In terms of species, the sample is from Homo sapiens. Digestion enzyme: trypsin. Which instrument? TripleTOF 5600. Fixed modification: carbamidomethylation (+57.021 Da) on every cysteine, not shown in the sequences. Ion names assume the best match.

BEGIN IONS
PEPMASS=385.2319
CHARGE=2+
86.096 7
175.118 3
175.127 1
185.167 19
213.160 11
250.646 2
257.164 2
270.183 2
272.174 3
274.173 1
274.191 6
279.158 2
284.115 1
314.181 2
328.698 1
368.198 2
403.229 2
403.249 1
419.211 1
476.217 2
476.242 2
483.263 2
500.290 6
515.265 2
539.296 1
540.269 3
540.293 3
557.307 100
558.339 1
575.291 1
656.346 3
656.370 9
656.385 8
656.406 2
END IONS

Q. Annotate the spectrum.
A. 175.118 (y(1)), 274.191 (y(2)), 403.229 (y(3)), 500.290 (y(4)), 250.646 (y(4)(2+)), 557.307 (y(5)), 279.158 (y(5)(2+)), 656.370 (y(6)), 213.160 (b(2)), 270.183 (b(3)), 257.164 (y(2)-NH3), 483.263 (y(4)-NH3), 539.296 (y(5)-H2O), 540.269 (y(5)-NH3), 185.167 (a(2)), 86.096 (imm(L/I))

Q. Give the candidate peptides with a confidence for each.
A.
* LVGPEVR | confident

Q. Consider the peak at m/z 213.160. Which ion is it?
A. The m/z 213.160 peak is b(2), meaning the first 2 residues (LV), charge 1+.

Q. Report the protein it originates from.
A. Procollagen-lysine,2-oxoglutarate 5-dioxygenase 1 (PLOD1, Q02809), residues 349 to 355; number of other genes with the same peptide: 1.

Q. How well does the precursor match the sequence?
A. From the calculated m/z, 385.2320, an error of -0.2 ppm follows.

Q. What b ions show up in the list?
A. b2 and b3.